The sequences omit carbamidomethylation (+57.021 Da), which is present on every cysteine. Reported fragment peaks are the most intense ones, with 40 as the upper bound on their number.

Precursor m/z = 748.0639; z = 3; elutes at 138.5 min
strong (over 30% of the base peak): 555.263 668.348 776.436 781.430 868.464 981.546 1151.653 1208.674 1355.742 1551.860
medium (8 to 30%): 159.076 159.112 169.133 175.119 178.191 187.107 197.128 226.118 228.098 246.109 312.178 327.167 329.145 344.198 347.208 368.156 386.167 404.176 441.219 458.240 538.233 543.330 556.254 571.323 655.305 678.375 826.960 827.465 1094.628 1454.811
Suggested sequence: VSGTSASTPVFGGILSLINEHR - secure
Modifications: none | Molecular formula: C98H160N28O32 | Calculated monoisotopic mass: 2241.1753 Da | Precursor mass error: -2.4 ppm | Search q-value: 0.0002 | Measured neutral mass: 2241.170 Da | Peptide ends: one end was not made by the enzyme | Order not fixed by the main ion series: V1-S2, G3-S7
Labelled peaks: 175.119 (y1) | 312.178 (y2) | 441.219 (y3) | 555.263 (y4) | 668.348 (y5) | 781.430 (y6) | 868.464 (y7) | 981.546 (y8) | 1094.628 (y9) | 1151.653 (y10) | 1208.674 (y11) | 1355.742 (y12) | 678.375 (y12^2) | 1454.811 (y13) | 1551.860 (y14) | 776.436 (y14^2) | 826.960 (y15^2) | 187.107 (b2) | 538.233 (y4-NH3) | 226.118 (b3-H2O) | 327.167 (b4-H2O) | 159.112 (a2) | 159.076 (internal GT) | 169.133 (internal PV-CO) | 197.128 (internal PV) | 228.098 (internal SGT-H2O) | 246.109 (internal SGT) | 344.198 (internal PVF) | 458.240 (internal PVFGG) | 571.323 (internal PVFGGI) | 827.465 (y15^2 iso1)

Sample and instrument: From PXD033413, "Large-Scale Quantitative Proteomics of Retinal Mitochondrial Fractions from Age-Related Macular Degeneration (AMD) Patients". The material is from Homo sapiens. Sample details: material: retinal pigment epithelium, organelle-enriched fraction; clinical group: early AMD (Minnesota Grading System stage 2). The protease used was trypsin. Mass spectrometer: Orbitrap Fusion Lumos.